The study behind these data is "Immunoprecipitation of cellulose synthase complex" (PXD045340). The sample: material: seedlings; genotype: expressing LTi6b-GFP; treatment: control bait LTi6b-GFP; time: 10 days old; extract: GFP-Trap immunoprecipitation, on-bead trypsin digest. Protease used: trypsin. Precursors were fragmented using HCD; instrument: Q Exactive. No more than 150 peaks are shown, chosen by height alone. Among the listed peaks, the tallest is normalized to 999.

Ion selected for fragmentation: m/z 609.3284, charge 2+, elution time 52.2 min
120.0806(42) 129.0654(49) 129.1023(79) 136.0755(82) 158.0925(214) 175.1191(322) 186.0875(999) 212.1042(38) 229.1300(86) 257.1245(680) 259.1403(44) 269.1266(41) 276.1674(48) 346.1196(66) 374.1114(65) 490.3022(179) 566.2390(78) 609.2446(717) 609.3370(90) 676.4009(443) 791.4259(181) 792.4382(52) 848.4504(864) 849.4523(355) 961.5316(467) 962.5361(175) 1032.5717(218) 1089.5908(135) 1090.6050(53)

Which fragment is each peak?
y1 +R: 175.1191
y2 +T: 276.1674
y4 +TI: 490.3022
y6 +SV: 676.4009
y7 +D: 791.4259
y8 +G: 848.4504
y9 +L: 961.5316
y10 +A: 1032.5717
y11 +G: 1089.5908
b1 +[+57.0215]-A: 129.0654
b2 +G: 186.0875
b3 +A: 257.1245
y2-NH3: 259.1403
a2: 158.0925
a3: 229.1300
y8 13C: 849.4523
y9 13C: 962.5361

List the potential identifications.
[+57.0215]-AGALGDSVTITR - high

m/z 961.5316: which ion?
The annotation at m/z 961.5316 is y9, which stands for the last 9 residues (LGDSVTITR), charge 1+.

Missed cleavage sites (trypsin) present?
None present.

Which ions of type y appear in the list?
y1, y2, y4, y6, y7, y8, y9, y10 and y11.